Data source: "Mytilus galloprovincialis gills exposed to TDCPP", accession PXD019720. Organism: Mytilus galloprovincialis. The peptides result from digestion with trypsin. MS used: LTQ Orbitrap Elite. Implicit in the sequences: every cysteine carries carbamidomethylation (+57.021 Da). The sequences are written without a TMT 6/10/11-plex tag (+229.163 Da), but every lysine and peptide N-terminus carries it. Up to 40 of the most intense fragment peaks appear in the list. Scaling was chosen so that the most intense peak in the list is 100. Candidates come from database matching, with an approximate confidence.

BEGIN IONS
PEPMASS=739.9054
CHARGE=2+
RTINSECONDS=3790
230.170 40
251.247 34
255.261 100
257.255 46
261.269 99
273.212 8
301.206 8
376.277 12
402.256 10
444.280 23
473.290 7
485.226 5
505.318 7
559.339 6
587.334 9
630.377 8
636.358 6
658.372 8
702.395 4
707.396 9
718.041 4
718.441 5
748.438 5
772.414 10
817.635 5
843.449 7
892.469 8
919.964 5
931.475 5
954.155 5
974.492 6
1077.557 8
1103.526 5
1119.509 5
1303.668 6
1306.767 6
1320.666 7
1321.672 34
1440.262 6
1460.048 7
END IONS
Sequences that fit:
  ATANANAMEK (0.99)
Mods: only the fixed ones
Molecular formula: C56[13C]8H109N15[15N]2O20S
Error: -0.1 ppm
Matched intensity: 31%
Bonds covered: 9 of 9
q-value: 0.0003
Protein's organism: Mytilus galloprovincialis
Precursor neutral mass: 1477.796 Da
Stretches of unproven order: none
What each peak is:
mz,ion
376.277,y1
505.318,y2
636.358,y3
707.396,y4
892.469,y6
1077.557,y8
301.206,b1
402.256,b2
473.290,b3
587.334,b4
658.372,b5
772.414,b6
843.449,b7
974.492,b8
1103.526,b9
273.212,a1
559.339,a4
630.377,a5
230.170,cleaved tag